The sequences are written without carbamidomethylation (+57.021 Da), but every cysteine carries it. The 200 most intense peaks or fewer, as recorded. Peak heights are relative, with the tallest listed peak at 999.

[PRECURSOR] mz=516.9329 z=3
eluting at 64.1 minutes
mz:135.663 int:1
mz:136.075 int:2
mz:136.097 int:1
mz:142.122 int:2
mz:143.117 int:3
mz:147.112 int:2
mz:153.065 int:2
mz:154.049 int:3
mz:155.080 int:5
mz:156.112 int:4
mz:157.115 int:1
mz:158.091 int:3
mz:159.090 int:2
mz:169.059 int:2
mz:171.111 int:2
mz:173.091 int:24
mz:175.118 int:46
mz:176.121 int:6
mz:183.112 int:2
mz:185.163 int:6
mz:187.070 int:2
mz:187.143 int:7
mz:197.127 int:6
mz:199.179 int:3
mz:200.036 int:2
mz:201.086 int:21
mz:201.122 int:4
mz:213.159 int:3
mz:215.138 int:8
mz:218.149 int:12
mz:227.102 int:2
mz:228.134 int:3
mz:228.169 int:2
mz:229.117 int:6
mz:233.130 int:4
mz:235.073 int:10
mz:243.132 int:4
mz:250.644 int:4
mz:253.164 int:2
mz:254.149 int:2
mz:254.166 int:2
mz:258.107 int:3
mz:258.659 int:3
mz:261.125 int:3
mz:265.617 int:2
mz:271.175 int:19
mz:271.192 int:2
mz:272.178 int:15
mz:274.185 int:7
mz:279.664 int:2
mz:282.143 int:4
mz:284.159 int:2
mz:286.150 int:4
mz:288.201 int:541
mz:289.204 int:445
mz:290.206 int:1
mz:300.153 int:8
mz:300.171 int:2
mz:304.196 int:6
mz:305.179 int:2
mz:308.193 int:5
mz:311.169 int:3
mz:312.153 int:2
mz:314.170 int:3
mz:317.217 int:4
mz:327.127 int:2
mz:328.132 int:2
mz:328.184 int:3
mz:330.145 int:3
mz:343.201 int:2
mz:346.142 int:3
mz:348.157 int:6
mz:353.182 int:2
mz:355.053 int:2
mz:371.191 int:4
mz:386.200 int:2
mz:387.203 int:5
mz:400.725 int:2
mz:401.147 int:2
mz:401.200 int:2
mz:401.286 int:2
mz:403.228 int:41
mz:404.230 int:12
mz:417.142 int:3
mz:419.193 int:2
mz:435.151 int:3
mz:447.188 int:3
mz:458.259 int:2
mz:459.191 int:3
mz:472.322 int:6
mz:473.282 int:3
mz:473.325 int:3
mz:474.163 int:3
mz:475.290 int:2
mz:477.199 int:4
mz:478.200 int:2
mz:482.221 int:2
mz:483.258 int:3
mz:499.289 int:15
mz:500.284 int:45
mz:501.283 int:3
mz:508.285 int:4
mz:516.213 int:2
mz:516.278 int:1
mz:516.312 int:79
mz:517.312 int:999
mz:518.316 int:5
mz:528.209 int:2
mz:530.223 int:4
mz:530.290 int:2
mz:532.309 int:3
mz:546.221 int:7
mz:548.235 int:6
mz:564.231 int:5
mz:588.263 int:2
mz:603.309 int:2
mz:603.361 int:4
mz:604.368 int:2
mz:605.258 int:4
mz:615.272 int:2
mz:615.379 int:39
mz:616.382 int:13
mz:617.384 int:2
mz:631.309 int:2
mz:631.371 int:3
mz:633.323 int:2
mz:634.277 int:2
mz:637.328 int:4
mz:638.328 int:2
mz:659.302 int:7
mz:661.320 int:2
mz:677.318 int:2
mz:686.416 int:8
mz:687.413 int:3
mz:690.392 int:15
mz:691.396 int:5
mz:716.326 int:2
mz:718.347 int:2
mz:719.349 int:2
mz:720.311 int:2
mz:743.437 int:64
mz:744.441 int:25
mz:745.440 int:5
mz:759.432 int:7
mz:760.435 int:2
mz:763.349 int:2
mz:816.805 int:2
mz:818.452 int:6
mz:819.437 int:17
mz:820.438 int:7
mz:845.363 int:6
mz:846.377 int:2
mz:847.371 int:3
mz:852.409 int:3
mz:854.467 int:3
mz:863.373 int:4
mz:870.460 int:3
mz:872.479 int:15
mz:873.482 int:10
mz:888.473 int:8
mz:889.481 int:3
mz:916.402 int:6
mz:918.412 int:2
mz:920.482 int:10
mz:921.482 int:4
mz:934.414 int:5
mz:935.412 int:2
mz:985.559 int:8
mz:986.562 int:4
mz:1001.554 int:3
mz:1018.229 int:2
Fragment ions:
y1 +R 175.118
y2 +I 288.201
y3 +D 403.228
y4++ +L 258.659
y5 +V 615.379
y5++ 308.193
y6 +A 686.416
y7 +G 743.437
y8 +E 872.479
y9 +L 985.559
b2 +AE 201.086
b3 +I 314.170
b4 +S 401.200
b5 +M[+31.9898] 564.231
b6 +L 677.318
b8 +EG 863.373
b9 +A 934.414
y1-NH3 158.091
y2-NH3 271.175
y3-NH3 386.200
y4-NH3 499.289
y8-H2O 854.467
b5-H2O 546.221
b6-H2O 659.302
b8-H2O 845.363
b9-H2O 916.402
a2 173.091
int(AV-CO) 143.117
int(EG-H2O) 169.059
int(AV) 171.111
int(IS-H2O) 183.112
int(VL-CO) 185.163
int(EG) 187.070
int(IS) 201.122
int(VL) 213.159
int(EI-CO) 215.138
int(GAV) 228.134
int(LD) 229.117
int(EI) 243.132
int(EGA) 258.107
int(LEG-H2O) 282.143
int(LEG) 300.153
int(VLD) 328.184
int(LEGA) 371.191
y1 M+1 176.121
y3 M+1 404.230
y5 M+1 616.382
y5 M+2 617.384
y6 M+1 687.413
y7 M+1 744.441
y7 M+2 745.440
y8 M+1 873.482
b9 M+1 935.412
y9 M+1 986.562
Leading candidate: AEISM[+31.9898]LEGAVLDIR (prob. 0.85)
Chemical formula: C65H113N17O24S | Error: -6.2 ppm | Explained intensity: 35% | Bonds covered: 12 of 13 | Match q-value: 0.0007 | Residues whose order the peaks leave open: A1-E2

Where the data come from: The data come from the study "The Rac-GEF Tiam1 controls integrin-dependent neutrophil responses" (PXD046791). This one is from Mus musculus. Conditions of this sample: material: neutrophils; treatment: fMLP; bait GST-Rac1-G15A; extract: GST-Rac1-G15A pull-down, high-pH reversed-phase fractions. The proteins had been digested by trypsin. Measured on Orbitrap Fusion Lumos (HCD).